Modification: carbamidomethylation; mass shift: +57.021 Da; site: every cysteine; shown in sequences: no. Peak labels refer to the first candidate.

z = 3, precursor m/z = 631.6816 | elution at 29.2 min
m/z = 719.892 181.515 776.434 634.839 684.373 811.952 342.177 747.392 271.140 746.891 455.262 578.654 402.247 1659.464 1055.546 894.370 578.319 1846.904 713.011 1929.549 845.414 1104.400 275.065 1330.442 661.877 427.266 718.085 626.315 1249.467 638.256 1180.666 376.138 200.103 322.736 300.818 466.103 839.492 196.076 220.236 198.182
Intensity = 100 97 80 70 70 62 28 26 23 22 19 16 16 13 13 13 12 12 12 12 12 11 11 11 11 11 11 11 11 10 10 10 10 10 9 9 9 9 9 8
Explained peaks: 402.247: y4, 845.414: y8, 1055.546: y10, 634.839: y12++, 684.373: y13++, 719.892: y14++, 776.434: y15++, 811.952: y16++, 271.140: b3, 342.177: b4, 455.262: b5, 427.266: a5, 200.103: int AQ
Best hit: AAQALAVGRPLQGEEAGVR
Reliability: 90%
Modifications: none
Chemical formula: C80H137N27O26
Monoisotopic mass: 1892.0228 Da
Precursor error: +0.1 ppm
Share of listed intensity explained: 56%
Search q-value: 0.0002
Source protein: Translation initiation factor eIF2B subunit epsilon (CHLRE_12g502200v5, A0A2K3D371)
Residues: 513-531
Neutral mass: 1892.023 Da
Order not fixed by the main ion series: A1-Q3, G8-R9, P10-L11, Q12-E15, A16-R19

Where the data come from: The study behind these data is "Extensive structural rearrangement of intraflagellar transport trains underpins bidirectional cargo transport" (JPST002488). This one is from Chlamydomonas reinhardtii. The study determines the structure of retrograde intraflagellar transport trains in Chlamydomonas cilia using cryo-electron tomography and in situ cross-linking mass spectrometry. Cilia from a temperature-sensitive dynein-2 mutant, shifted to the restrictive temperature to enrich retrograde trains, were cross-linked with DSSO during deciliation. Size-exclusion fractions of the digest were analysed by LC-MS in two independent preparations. Sample conditions: strain: CC-4422 (dhc1b-3, mt+); genotype: dhc1b-3 temperature-sensitive dynein-2 heavy chain mutant; material: cilia; treatment: 34 °C for 10 hours, in situ DSSO cross-linking; medium: Tris-acetate-phosphate (TAP); extract: DSSO cross-linked peptides, size exclusion chromatography fraction; fraction: SEC C4. Enzyme: trypsin. Acquired on Orbitrap Eclipse.